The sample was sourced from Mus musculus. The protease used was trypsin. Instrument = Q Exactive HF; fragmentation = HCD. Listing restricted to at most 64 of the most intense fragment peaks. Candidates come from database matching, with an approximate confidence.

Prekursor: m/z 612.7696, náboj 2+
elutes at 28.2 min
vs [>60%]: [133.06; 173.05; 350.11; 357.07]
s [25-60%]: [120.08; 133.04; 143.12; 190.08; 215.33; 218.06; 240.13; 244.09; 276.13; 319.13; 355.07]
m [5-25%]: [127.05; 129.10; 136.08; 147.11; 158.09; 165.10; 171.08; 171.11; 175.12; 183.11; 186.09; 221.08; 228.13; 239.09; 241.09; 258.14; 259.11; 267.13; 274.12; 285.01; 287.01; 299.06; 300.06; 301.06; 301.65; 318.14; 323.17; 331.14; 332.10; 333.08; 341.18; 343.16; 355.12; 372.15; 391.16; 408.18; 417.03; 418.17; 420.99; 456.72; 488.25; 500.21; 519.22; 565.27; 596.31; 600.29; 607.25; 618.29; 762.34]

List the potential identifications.
FQDQVSGLC[+57.0215]GN (99%)

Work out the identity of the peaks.
120.08 is imm(F), 133.04 is imm(C(cam)), 133.06 is y1, 173.05 is y2-NH3, 190.08 is y2, 240.13 is internal SGL-H2O, 258.14 is internal SGL, 259.11 is b2-NH3, 276.13 is b2, 331.14 is internal GLC[+57.0215], 332.10 is y3-H2O, 333.08 is y3-NH3, 343.16 is internal DQV, 350.11 is y3, 372.15 is internal QDQ, 391.16 is b3, 418.17 is internal SGLC[+57.0215], 519.22 is b4, 607.25 is y6, 618.29 is b5, 762.34 is b7